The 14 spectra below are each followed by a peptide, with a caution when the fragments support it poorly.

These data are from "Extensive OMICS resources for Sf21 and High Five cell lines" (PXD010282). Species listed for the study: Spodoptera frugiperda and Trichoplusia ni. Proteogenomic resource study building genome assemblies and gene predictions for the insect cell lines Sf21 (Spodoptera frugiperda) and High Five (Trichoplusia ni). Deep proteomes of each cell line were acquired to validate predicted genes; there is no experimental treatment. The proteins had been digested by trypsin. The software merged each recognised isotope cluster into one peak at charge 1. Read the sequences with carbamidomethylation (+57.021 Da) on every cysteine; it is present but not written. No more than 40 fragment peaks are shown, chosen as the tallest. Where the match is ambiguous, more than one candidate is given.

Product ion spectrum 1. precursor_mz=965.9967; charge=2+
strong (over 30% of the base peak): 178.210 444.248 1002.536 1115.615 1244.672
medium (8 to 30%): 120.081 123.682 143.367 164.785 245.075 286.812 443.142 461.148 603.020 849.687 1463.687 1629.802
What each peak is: [(444.248, "y4"), (1002.536, "y9"), (1115.615, "y10 +I"), (1244.672, "y11 +E"), (461.148, "b4"), (443.142, "b4-H2O"), (245.075, "ED internal")]
Proposed sequence: ESEDLLEILDTTKPAEK, 90%
Elemental formula: C83H139N19O33; Precursor mass error: +0.3 ppm; Backbone bonds with an ion: 5 of 16; From protein: Oocyte zinc finger protein XlCOF8.4-like isoform X1 (LOC113505446, A0A7E5WUU0); Residues: 160-176; Measured neutral mass: 1929.979 Da

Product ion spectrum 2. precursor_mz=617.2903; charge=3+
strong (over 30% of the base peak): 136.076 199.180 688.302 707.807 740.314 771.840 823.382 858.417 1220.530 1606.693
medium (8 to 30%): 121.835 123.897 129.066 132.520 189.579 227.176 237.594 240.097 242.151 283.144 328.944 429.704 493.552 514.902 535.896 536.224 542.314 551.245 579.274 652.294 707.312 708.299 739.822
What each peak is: [(551.245, "y4"), (688.302, "y5 +H"), (858.417, "y7 +GL"), (429.704, "y7++"), (1220.530, "y11"), (227.176, "b2 +IL"), (199.180, "a2")]
Proposed sequence: ILQQM[+15.9949]GGM[+15.9949]TGLHNMMR, 90%
Elemental formula: C74H128N24O23S4; Precursor mass error: +1.3 ppm; Backbone bonds with an ion: 5 of 15; Measured neutral mass: 1848.849 Da

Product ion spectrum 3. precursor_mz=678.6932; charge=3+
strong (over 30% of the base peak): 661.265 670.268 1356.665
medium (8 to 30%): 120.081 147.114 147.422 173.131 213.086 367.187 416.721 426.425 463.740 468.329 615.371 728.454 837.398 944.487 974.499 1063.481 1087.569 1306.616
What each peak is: [(147.114, "y1 +K"), (837.398, "y7"), (1306.616, "y12"), (468.329, "b4"), (615.371, "b5 +M[+15.9949]"), (728.454, "b6 +L"), (944.487, "b17++"), (120.081, "b2-NH3++")]
Proposed sequence: RVVLM[+15.9949]LPDGSLTMTELDK, 90%
Elemental formula: C87H152N22O29S2; Precursor mass error: +2.0 ppm; Backbone bonds with an ion: 5 of 17; Measured neutral mass: 2033.058 Da

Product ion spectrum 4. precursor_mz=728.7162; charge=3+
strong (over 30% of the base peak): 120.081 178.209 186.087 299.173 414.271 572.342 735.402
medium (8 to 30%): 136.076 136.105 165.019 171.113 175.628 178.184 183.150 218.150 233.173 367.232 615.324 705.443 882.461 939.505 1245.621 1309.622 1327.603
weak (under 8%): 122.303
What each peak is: [(218.150, "y2 +AK"), (414.271, "y4 +PV"), (572.342, "y6 +SA"), (735.402, "y7 +Y"), (882.461, "y8 +F"), (939.505, "y9 +G"), (186.087, "b2 +AN"), (299.173, "b3 +L"), (1309.622, "y13-NH3"), (615.324, "b6-NH3"), (171.113, "GI internal"), (120.081, "immonium F"), (136.076, "immonium Y")]
Proposed sequence: ANLLYGIIDASNGFYSAPVAK, 90%
Elemental formula: C101H154N24O30; Precursor mass error: +0.2 ppm; Backbone bonds with an ion: 8 of 20; From protein: Phosphoserine aminotransferase (LOC113500574, A0A7E5W997); Residues: 270-290; Measured neutral mass: 2183.127 Da

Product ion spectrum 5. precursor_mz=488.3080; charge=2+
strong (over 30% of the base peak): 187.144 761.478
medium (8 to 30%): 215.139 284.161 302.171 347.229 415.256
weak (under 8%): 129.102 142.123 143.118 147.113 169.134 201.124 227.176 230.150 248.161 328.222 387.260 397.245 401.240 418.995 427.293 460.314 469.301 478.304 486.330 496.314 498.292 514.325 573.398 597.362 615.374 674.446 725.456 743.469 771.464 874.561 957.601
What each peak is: [(147.113, "y1 +K"), (248.161, "y2 +T"), (347.229, "y3 +V"), (460.314, "y4 +L"), (573.398, "y5 +L"), (674.446, "y6 +T"), (761.478, "y7 +S"), (874.561, "y8 +I"), (215.139, "b2 +TI"), (302.171, "b3 +S"), (129.102, "y1-H2O"), (230.150, "y2-H2O"), (743.469, "y7-H2O"), (284.161, "b3-H2O"), (498.292, "b5-H2O"), (187.144, "a2"), (201.124, "IS internal"), (227.176, "LL internal"), (328.222, "TLL internal"), (415.256, "ISTL internal"), (427.293, "TLLV internal")]
Proposed sequence: TISTLLVTK, 99%
Elemental formula: C44H82N10O14; Precursor mass error: +0.3 ppm; Backbone bonds with an ion: 8 of 8; From protein: Neural/ectodermal development factor IMP-L2-like (LOC113505698, A0A7E5WVW4); Residues: 114-122; Measured neutral mass: 974.601 Da

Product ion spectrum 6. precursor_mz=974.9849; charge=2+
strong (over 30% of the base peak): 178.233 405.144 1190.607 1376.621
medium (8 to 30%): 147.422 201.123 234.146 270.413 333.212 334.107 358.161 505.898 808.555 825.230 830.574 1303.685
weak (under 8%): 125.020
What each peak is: [(234.146, "y2 +SK"), (333.212, "y3 +V"), (1190.607, "y11"), (1303.685, "y12 +L"), (334.107, "b3 +MSD"), (405.144, "b4 +A")]
Proposed sequence: MSDAIQLGSNETQQLVSK, 90%
Elemental formula: C80H137N23O31S; Precursor mass error: -1.0 ppm; Backbone bonds with an ion: 6 of 17; From protein: CAP-Gly domain-containing linker protein 1-like isoform X1 (LOC113491690, A0A7E5V8H7); Residues: 1422-1439; Measured neutral mass: 1947.955 Da

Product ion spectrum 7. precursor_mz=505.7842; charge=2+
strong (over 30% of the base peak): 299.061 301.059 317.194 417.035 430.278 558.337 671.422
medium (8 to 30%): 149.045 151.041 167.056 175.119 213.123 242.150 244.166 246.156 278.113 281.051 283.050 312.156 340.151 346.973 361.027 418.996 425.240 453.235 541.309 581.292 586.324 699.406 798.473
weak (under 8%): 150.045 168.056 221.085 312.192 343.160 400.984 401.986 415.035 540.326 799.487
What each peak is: [(175.119, "y1 +R"), (246.156, "y2 +A"), (317.194, "y3 +A"), (430.278, "y4 +L"), (558.337, "y5 +Q"), (671.422, "y6 +L"), (340.151, "b3 +[-17.0265]-QDI"), (453.235, "b4 +L"), (581.292, "b5 +Q"), (541.309, "y5-NH3"), (312.156, "a3"), (425.240, "a4"), (242.150, "LQ internal")]
Proposed sequence: [-17.0265]-QDILQLAAR, 99%
Elemental formula: C44H75N13O14; Precursor mass error: -1.8 ppm; Backbone bonds with an ion: 6 of 8; From protein: Protein PRRC1-like isoform X1 (LOC113504899, A0A7E5WR34); Residues: 355-363; Measured neutral mass: 1009.554 Da

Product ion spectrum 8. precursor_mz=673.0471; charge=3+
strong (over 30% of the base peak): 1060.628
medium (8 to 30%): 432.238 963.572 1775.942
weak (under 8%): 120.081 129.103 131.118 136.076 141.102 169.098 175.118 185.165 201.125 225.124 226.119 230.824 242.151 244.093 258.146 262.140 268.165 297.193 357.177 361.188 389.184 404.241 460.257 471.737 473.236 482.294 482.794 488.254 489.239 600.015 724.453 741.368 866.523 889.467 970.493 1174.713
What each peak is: [(175.118, "y1 +R"), (724.453, "y6"), (866.523, "y8 +AA"), (963.572, "y9 +P"), (482.294, "y9++"), (1060.628, "y10 +P"), (389.184, "b4"), (488.254, "b5 +V"), (361.188, "a4"), (460.257, "a5"), (141.102, "PA-CO internal"), (169.098, "PA internal"), (201.125, "IS internal"), (226.119, "GPA internal"), (242.151, "QL internal"), (244.093, "DQ internal"), (268.165, "PAV internal"), (357.177, "LDQ internal"), (136.076, "immonium Y"), (482.794, "y9++ M+1")]
Proposed sequence: YGPAVLDQLPPAAHLVISR, 90%
Elemental formula: C93H149N25O25; Precursor mass error: +1.9 ppm; Backbone bonds with an ion: 7 of 18; Measured neutral mass: 2016.119 Da

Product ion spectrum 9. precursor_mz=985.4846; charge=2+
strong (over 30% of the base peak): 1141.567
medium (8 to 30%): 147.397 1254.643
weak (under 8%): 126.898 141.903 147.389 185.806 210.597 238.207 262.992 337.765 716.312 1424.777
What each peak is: [(1141.567, "y9"), (1254.643, "y10 +I"), (1424.777, "y12 +GL"), (716.312, "b9")]
Proposed sequence: DASGGSAGLIPSPELQEWR, 60%
Measured neutral mass: 1968.955 Da

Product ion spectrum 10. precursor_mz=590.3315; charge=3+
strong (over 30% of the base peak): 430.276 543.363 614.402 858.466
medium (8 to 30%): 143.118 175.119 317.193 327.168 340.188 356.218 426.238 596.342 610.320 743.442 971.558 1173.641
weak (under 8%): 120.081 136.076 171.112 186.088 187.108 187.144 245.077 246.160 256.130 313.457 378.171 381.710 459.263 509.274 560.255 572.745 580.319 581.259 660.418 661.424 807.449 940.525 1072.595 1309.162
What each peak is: [(175.119, "y1 +R"), (246.160, "y2 +A"), (317.193, "y3 +A"), (430.276, "y4 +I"), (543.363, "y5 +L"), (614.402, "y6 +A"), (743.442, "y7 +E"), (858.466, "y8 +D"), (971.558, "y9 +I"), (1072.595, "y10 +T"), (1173.641, "y11 +T"), (171.112, "b2 +VA"), (426.238, "b5 +PSA"), (596.342, "b7 +AV"), (143.118, "a2"), (245.077, "DE internal"), (256.130, "APS internal"), (327.168, "APSA internal")]
Proposed sequence: VAPSAAVTTIDEALIAAR, 99%
Elemental formula: C77H133N21O26; Precursor mass error: -0.2 ppm; Backbone bonds with an ion: 13 of 17; Measured neutral mass: 1767.973 Da

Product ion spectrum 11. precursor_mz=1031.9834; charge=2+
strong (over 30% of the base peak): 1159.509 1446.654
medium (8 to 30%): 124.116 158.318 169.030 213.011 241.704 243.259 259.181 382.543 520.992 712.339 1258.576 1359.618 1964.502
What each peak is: [(1159.509, "y10"), (1258.576, "y11 +V"), (1359.618, "y12 +T"), (1446.654, "y13 +S")]
Proposed sequence: TDSSLLSTVSSCLTSGYER, 90%
Elemental formula: C84H139N23O35S; Precursor mass error: -0.1 ppm; Backbone bonds with an ion: 4 of 18; From protein: U4/U6 small nuclear ribonucleoprotein Prp3-like (LOC113506270, A0A7E5WX90); Residues: 28-46; Measured neutral mass: 2061.952 Da

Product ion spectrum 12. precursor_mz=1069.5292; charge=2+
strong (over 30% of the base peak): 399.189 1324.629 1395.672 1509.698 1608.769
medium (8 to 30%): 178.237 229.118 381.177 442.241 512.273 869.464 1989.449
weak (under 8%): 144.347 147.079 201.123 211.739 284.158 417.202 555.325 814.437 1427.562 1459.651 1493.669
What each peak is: [(442.241, "y4"), (555.325, "y5 +I"), (869.464, "y7 +WQ"), (1324.629, "y11"), (1395.672, "y12 +A"), (1509.698, "y13 +N"), (1608.769, "y14 +V"), (229.118, "b2 +DI"), (417.202, "b4 +TS"), (814.437, "b8"), (399.189, "b4-H2O"), (512.273, "b5-H2O"), (201.123, "a2")]
Proposed sequence: DITSIVNAPQDDWQIGHTK, 99%
Elemental formula: C93H144N26O32; Precursor mass error: -0.1 ppm; Backbone bonds with an ion: 9 of 18; From protein: LOW QUALITY PROTEIN: myosin-I heavy chain-like (LOC113506694, A0A7E5WYR6); Residues: 661-679; Measured neutral mass: 2137.044 Da

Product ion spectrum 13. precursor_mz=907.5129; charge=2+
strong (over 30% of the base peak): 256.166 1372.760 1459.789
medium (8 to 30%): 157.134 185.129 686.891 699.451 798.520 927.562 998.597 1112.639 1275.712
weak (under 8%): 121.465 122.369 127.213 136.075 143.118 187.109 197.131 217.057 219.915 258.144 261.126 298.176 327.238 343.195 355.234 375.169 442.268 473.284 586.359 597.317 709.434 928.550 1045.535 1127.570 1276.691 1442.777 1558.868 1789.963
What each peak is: [(473.284, "y4"), (586.359, "y5 +L"), (699.451, "y6 +L"), (798.520, "y7 +V"), (927.562, "y8 +E"), (998.597, "y9 +A"), (1112.639, "y10 +N"), (1275.712, "y11 +Y"), (1372.760, "y12 +P"), (686.891, "y12++"), (1459.789, "y13 +S"), (1558.868, "y14 +V"), (185.129, "b2 +AL"), (256.166, "b3 +A"), (355.234, "b4 +V"), (442.268, "b5 +S"), (1442.777, "y13-NH3"), (157.134, "a2"), (327.238, "a4"), (187.109, "VS internal"), (258.144, "AVS internal"), (261.126, "PY internal"), (375.169, "PYN internal"), (136.075, "immonium Y")]
Proposed sequence: ALAVSPYNAEVLLNLAR, 99%
Elemental formula: C82H136N22O24; Precursor mass error: +0.8 ppm; Backbone bonds with an ion: 12 of 16; Measured neutral mass: 1813.011 Da

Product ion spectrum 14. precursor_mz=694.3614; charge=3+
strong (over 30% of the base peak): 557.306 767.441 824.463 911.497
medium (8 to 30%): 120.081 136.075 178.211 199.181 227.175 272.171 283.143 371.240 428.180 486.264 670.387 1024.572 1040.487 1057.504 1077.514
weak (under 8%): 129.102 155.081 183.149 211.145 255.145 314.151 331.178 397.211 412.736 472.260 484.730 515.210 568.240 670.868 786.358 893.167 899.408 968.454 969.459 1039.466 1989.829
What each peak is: [(272.171, "y2 +PR"), (371.240, "y3 +V"), (486.264, "y4 +D"), (557.306, "y5 +A"), (670.387, "y6 +L"), (767.441, "y7 +P"), (824.463, "y8 +G"), (412.736, "y8++"), (911.497, "y9 +S"), (1024.572, "y10 +L"), (227.175, "b2 +IL"), (472.260, "b4 +MN"), (1057.504, "b10"), (255.145, "y2-NH3"), (968.454, "b9-H2O"), (1040.487, "b10-NH3"), (199.181, "a2"), (155.081, "GP internal"), (183.149, "PL-CO internal"), (211.145, "PL internal"), (397.211, "PLAD internal"), (428.180, "PSQD internal"), (515.210, "PSQDS internal"), (969.459, "b9-H2O M+1")]
Proposed sequence: ILMNPSQDSALSGPLADVPR, 99%
Elemental formula: C89H149N25O30S; Precursor mass error: +0.0 ppm; Backbone bonds with an ion: 11 of 19; From protein: Vam6/Vps39-like protein (LOC113496082, A0A7E5VRT2); Residues: 709-728; Measured neutral mass: 2080.062 Da